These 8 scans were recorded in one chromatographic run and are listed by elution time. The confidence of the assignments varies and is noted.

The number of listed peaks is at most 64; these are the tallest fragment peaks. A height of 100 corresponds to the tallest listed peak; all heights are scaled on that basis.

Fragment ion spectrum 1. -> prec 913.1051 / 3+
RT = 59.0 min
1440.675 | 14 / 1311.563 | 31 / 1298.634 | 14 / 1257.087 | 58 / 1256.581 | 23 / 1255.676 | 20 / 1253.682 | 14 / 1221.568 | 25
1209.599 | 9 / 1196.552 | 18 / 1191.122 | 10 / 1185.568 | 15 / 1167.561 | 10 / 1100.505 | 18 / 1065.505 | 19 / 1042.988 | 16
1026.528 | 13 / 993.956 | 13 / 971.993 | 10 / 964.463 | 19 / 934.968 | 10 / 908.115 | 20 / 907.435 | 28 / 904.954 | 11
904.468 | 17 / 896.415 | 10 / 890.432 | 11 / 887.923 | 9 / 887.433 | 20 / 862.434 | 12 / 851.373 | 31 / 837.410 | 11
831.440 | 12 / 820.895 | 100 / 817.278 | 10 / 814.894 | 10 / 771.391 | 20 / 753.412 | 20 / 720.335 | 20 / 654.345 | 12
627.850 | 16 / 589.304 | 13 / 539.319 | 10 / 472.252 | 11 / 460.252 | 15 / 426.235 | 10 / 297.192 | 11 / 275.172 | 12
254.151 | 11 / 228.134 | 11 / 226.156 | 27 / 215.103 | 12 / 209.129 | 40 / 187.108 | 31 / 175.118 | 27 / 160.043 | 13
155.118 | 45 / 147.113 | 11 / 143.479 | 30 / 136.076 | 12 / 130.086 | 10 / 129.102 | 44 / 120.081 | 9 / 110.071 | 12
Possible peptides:
  [Delta:H(2)C(2)]-AKAELDVSESELKDMTIMMEQGQK (85%)
Error: -3.1 ppm; Taxon: Caenorhabditis elegans; Order not fixed by the main ion series: A1-K2, S8-E11, M19-E20, Q21-G22
Explained peaks: y1-18 (129.102); y1-17 (130.086); y1 (147.113); b2-17 (209.129); b2 (226.156); y2 (275.172); b3 (297.192); b4 (426.235); y4 (460.252); b5 (539.319); b6 (654.345); y6 (720.335); b7 (753.412); b14(2+) (771.391); y7 (851.373); b16(2+) (887.433); precursor-17(3+) (907.435); b17-18(2+) (934.968); y8 (964.463); y9 (1065.505); b11-18 (1167.561); b11 (1185.568); y10 (1196.552); y22(2+) (1256.581); y22(2+) isotope (1257.087); b12 (1298.634); y11 (1311.563)

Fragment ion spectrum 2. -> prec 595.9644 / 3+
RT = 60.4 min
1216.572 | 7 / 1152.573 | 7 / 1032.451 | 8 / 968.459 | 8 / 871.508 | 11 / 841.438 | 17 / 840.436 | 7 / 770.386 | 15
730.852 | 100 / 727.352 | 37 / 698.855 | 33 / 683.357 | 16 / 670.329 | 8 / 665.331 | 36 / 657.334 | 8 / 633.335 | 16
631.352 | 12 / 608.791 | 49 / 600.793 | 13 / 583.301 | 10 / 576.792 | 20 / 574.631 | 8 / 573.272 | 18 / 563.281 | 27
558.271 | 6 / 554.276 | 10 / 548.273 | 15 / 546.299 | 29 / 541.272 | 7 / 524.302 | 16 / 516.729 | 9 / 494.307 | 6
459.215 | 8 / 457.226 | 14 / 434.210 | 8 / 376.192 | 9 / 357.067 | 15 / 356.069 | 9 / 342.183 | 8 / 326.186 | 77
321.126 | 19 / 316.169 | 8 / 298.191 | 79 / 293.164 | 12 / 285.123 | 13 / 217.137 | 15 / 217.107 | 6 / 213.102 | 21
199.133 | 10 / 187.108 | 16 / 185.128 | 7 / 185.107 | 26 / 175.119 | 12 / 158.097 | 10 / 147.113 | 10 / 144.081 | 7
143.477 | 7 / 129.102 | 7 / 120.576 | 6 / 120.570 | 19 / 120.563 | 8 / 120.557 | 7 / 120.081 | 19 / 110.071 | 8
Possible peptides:
  [Delta:H(2)C(2)]-LWMIALDM[Oxidation]SHGINSR (75%)
Explained peaks: imm. H (110.071); y1 (175.119); int IA (185.128); a2 (298.191); int MIA (316.169); b2 (326.186); y6(2+) (342.183); y3 (376.192); b3 (457.226); y8(2+) (459.215); y9(2+) (516.729); y10-64(2+) (541.272); y5 (546.299); y10(2+) (573.272); precursor-64(3+) (574.631); y11-64(2+) (576.792); y11(2+) (608.791); y12-64(2+) (633.335); y12(2+) (665.331); y6 (683.357); y13-64(2+) (698.855); y13(2+) (730.852); y7 (770.386); y9-64 (968.459); y9 (1032.451); y11-64 (1152.573); y11 (1216.572)

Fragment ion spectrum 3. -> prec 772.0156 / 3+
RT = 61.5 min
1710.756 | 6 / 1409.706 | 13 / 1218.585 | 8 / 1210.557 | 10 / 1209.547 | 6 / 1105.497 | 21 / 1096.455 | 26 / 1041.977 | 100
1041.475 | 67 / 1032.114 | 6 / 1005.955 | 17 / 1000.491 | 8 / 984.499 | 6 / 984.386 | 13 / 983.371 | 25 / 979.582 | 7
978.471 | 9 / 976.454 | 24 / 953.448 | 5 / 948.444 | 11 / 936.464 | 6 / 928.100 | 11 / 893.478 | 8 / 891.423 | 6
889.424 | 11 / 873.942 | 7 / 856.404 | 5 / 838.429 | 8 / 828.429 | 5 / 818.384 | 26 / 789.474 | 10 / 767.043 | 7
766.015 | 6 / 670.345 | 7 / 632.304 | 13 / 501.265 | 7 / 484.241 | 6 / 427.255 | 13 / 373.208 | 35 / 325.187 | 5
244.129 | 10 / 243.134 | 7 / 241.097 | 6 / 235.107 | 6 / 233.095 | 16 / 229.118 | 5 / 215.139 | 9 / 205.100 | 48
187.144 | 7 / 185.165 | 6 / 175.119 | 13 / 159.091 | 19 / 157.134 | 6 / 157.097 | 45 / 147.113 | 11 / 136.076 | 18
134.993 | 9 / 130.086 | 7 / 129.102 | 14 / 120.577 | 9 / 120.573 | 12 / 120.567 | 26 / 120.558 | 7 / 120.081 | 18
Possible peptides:
  TMADNAELDIIESAWMQPEK, carrying a sodium ion in place of a proton (+21.982 Da) at an undetermined site (90%)
Taxon: Caenorhabditis elegans
Explained peaks: y1-18 (129.102); y1-17 (130.086); y1 (147.113); imm. W (159.091); a2 (205.100); int EL-28 (215.139); b2 (233.095); int EL (243.134); y3 (373.208); y4-17 (484.241); y4 (501.265); y5 (632.304); precursor-18(3+) (766.015); y6 (818.384); y7 (889.424); y15(2+) (891.423); y16(2+) (948.444); y8 (976.454); b9 (983.371); y17(2+) (1005.955); y18(2+) (1041.475); y18(2+) isotope (1041.977); b10 (1096.455); y9 (1105.497); b11 (1209.547); y10 (1218.585)

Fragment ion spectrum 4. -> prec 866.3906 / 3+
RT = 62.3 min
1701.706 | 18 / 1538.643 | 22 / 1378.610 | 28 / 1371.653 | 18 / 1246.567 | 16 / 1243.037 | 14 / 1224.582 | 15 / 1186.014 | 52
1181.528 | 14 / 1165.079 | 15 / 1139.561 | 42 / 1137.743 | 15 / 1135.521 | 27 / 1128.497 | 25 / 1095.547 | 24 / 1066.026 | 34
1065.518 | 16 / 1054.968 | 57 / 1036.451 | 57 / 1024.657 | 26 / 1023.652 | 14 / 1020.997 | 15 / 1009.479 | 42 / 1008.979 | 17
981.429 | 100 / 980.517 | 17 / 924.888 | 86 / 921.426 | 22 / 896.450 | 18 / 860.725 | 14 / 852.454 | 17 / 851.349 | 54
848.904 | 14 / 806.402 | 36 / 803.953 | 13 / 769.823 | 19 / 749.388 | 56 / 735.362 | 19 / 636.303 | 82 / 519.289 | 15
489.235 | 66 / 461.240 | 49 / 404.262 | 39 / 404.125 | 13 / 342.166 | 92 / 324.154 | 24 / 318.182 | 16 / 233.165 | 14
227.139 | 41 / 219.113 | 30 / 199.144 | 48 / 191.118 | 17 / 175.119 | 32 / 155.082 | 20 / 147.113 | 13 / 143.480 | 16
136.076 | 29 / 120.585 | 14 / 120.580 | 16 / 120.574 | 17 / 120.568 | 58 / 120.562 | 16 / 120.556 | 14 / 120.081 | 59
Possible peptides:
  [Delta:H(2)C(2)]-ISDFFLFYC[Carbamidomethyl]DQVDDATDDTRK (85%)
Error: +2.8 ppm; Taxon: Caenorhabditis elegans; Order not fixed by the main ion series: I1-S2, D10-Q11, T16-D17, T19-R20
Explained peaks: imm. F (120.081); imm. Y (136.076); y1 (147.113); a2 (199.144); b2 (227.139); b3-18 (324.154); b3 (342.166); int C[Carbamidomethyl]DQ (404.125); y3 (404.262); a4 (461.240); b4 (489.235); y4 (519.289); b5 (636.303); y6 (735.362); b6 (749.388); y13(2+) (769.823); y7 (806.402); y14(2+) (851.349); b7 (896.450); y8 (921.426); y15(2+) (924.888); y16(2+) (981.429); y9 (1036.451); y17(2+) (1054.968); y18(2+) (1128.497); y10 (1135.521); y19(2+) (1186.014); y11-17 (1246.567); y12 (1378.610); y13 (1538.643); y14 (1701.706)

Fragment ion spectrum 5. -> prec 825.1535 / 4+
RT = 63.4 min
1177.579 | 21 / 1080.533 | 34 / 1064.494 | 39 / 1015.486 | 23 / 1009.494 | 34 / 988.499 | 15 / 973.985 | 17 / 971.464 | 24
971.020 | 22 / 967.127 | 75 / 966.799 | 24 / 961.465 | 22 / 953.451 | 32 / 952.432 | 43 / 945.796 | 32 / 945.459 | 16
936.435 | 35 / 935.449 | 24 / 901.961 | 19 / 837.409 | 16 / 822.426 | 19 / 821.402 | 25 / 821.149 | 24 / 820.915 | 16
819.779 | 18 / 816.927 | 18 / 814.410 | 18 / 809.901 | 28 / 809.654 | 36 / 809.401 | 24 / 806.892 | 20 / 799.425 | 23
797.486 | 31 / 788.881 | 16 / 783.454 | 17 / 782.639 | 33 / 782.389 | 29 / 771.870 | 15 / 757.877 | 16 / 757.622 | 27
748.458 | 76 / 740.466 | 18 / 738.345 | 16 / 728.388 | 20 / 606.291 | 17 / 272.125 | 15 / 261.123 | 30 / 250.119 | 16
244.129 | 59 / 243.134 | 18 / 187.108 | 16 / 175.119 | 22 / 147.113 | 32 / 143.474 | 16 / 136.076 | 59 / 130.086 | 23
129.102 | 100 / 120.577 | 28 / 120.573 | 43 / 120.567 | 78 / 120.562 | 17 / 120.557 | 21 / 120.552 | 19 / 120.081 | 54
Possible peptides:
  D[Carbamidomethyl]VKPM[Oxidation]SQQFRDFFIEYLKDVNENYAK (15%)
  DVKPM[Oxidation]SQQFRDFFIE[Carbamidomethyl]YLKDVNENYAK (10%)
  [Carbamidomethyl]-DVKPM[Oxidation]SQQFRDFFIEYLKDVNENYAK (10%)
Too few site-determining ions to place the modification firmly.
Explained peaks (best match): imm. F (120.081); y1-18 (129.102); y1-17 (130.086); imm. Y (136.076); y1 (147.113); a2 (244.129); b2 (272.125); y5-18 (606.291); y6 (738.345); y7 (837.409); y8 (952.432); y23(3+) (966.799); y23(3+) isotope (967.127); b15(2+) (971.464); y24(3+) (1009.494); y9 (1080.533)

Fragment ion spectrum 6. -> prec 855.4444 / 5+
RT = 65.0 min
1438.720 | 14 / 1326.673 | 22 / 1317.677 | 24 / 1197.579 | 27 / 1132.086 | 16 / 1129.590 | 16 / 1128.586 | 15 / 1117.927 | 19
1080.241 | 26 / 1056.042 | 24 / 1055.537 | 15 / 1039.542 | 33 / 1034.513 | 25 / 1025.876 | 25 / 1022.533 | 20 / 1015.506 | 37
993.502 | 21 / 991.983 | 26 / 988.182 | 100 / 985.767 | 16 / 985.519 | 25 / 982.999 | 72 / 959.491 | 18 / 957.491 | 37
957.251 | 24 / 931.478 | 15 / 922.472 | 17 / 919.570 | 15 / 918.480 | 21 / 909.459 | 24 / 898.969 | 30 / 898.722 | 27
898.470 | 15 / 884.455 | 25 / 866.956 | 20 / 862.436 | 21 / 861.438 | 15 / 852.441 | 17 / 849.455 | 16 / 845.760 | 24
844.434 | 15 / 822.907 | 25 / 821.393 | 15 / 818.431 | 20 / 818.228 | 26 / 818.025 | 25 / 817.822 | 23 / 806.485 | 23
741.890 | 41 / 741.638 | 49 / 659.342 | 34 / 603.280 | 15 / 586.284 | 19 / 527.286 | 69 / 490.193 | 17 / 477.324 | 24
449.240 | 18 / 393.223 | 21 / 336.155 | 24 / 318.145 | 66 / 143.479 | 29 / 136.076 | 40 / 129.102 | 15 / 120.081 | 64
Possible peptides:
  STFLSEQQLYLPTLGIENKPHVAFEMGLLGNSGMFFKK picked at isotope +1 (75%)
  STFLSEQQLYLPTLGIEN[Deamidated]KPHVAFEMGLLGNSGMFFKK (15%)
The 1 Da shift has two readings: isotope or deamidation.
Taxon: Caenorhabditis elegans
Explained peaks (best match): imm. F (120.081); y1-18 (129.102); imm. Y (136.076); b3-18 (318.145); b3 (336.155); b4 (449.240); y7 (844.434); y24(3+) (884.455); y27(3+) (988.182); y9 (1015.506); y28(3+) (1025.876); b9 (1034.513); y19(2+) (1055.537); y19(2+) isotope (1056.042); y29(3+) (1080.241); y30(3+) (1117.927); y10 (1128.586); y10 isotope (1129.590); b10 (1197.579)

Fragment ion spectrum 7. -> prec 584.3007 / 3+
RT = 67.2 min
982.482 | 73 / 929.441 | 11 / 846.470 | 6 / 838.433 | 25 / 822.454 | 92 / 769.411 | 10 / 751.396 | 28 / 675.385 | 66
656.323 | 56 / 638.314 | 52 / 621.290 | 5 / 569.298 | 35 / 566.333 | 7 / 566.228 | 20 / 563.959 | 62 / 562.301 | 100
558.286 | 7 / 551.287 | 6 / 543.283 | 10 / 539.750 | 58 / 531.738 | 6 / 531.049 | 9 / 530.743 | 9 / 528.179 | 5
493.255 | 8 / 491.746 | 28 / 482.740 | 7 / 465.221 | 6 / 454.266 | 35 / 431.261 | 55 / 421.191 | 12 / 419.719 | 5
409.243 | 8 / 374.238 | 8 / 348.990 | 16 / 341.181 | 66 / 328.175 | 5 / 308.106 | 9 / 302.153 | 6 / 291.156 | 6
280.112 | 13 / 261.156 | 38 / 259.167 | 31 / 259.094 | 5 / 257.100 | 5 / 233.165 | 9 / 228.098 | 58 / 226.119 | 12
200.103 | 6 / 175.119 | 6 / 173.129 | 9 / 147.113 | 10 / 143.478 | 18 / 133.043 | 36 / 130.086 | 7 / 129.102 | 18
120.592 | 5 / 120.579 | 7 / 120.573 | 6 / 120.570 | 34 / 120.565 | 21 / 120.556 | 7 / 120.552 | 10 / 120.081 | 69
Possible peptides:
  [Delta:H(2)C(2)]-SNILDSIC[Carbamidomethyl]FIMGINK (85%)
Error: +0.5 ppm; Taxon: Caenorhabditis elegans; Order not fixed by the main ion series: S1-N2
Explained peaks: imm. F (120.081); y1-18 (129.102); y1-17 (130.086); imm. C(cam) (133.043); y1 (147.113); a2 (200.103); b2 (228.098); y2 (261.156); int C[Carbamidomethyl]F-28 (280.112); int IMG (302.153); int C[Carbamidomethyl]F (308.106); b3 (341.181); y3 (374.238); int IC[Carbamidomethyl]F (421.191); y4 (431.261); b4 (454.266); y8(2+) (491.746); b5-18 (551.287); y5 (562.301); b5 (569.298); b6-18 (638.314); b6 (656.323); y6 (675.385); b7-18 (751.396); b7 (769.411); y7 (822.454); b8 (929.441); y8 (982.482)

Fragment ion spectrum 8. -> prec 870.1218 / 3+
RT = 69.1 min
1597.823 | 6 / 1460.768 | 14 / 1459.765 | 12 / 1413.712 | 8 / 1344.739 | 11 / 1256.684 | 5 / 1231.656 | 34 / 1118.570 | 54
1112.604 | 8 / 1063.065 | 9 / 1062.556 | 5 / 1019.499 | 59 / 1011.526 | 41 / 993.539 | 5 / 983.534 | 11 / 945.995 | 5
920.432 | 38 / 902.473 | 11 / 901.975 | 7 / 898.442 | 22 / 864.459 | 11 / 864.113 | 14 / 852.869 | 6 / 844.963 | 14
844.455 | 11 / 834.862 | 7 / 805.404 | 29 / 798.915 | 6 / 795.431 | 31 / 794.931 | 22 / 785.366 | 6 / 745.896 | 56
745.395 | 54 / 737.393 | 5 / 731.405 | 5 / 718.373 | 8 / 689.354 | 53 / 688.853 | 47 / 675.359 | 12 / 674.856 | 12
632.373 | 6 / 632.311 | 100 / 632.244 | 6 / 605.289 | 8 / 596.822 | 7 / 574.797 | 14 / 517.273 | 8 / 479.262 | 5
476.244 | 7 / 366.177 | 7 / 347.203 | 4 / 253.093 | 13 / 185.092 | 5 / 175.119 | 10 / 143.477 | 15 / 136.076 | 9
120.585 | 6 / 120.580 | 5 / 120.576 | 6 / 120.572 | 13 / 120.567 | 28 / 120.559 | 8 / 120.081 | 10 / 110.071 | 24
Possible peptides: no confident match

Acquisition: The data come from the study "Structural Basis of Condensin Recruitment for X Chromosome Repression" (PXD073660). The sample originates from Caenorhabditis elegans. The study asks how the C. elegans dosage compensation condensin IDC is recruited to the X chromosomes and identifies SDC-3 as an adaptor binding the DPY-27 elbow. Purified recombinant condensin IDC subcomplexes and SDC-3 fragments were cross-linked with BS3 and analysed by cross-linking mass spectrometry to support cryo-EM structural modelling. Recombinant proteins cross-linked with 0.5 mM BS3, cross-linked bands excised from SDS-PAGE, in-gel trypsin digest; Vanquish Neo with 50 cm µPAC Neo column, 60 min gradient; Orbitrap Ascend DDA, stepped HCD. The sample: treatment: BS3 cross-linking; dose: 0.5 mM BS3; extract: in-gel trypsin digest of cross-linked bands. Protease used: trypsin. Which instrument? Orbitrap Ascend.